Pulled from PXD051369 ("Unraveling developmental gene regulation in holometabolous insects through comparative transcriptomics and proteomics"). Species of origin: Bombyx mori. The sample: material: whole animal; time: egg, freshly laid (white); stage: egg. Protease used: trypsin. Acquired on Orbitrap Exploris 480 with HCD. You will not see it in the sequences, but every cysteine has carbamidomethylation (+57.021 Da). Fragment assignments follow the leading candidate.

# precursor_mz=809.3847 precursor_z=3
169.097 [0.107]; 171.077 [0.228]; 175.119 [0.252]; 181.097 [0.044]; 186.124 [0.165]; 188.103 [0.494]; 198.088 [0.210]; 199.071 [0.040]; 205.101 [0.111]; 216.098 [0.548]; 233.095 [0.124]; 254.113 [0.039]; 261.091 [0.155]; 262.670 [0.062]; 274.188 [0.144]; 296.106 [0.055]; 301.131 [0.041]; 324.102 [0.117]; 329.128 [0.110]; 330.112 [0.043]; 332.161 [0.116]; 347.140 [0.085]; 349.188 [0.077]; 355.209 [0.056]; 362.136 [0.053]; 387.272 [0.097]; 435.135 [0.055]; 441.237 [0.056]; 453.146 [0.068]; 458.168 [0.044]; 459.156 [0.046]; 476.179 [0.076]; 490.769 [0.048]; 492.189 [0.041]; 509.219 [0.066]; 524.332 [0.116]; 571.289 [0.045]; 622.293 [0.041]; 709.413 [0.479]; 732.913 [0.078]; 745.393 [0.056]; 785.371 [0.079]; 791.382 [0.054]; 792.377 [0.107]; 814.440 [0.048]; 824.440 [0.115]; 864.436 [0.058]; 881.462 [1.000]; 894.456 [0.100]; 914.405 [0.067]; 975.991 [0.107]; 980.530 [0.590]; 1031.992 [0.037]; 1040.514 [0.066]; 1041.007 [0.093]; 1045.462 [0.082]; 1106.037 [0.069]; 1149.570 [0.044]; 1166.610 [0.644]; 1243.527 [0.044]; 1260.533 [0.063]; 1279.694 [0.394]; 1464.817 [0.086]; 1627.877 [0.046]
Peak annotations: no ion series assigned
Shortlist: unknown